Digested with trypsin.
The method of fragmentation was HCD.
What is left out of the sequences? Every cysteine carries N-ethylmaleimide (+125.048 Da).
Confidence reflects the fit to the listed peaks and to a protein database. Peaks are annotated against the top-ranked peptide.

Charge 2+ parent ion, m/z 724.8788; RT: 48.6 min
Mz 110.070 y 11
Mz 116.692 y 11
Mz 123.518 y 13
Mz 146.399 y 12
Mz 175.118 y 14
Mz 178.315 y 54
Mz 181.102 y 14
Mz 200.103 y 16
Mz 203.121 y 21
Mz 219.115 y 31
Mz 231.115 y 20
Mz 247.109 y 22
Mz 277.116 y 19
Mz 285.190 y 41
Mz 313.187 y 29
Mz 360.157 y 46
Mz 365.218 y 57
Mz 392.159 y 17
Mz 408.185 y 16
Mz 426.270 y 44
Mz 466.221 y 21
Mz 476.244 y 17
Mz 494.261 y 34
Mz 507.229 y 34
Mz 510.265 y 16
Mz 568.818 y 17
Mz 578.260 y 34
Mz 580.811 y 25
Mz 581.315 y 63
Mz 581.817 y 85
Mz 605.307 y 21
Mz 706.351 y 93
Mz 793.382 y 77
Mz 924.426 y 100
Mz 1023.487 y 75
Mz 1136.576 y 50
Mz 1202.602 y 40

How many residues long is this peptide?
Length: 15 residues.

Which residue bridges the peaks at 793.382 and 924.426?
Taking the difference yields 131.044, in agreement with methionine (M), residue mass 131.040.

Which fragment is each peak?
* 175.118 = y1
* 200.103 = b3
* 285.190 = a4
* 313.187 = b4
* 426.270 = b5
* 605.307 = y6
* 706.351 = y7
* 793.382 = y8
* 924.426 = y9
* 1023.487 = y10
* 1136.576 = y11

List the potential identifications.
AGAILVMSTSGNTAR
Est. probability: 99%

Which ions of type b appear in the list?
b3, b4 and b5.

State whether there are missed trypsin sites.
No missed sites.

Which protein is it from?
Pyruvate kinase (Rt10032_c21g6476, A0A511KQ11, Rhodotorula toruloides), residues 449 to 463; it is shared, with other genes numbering 2.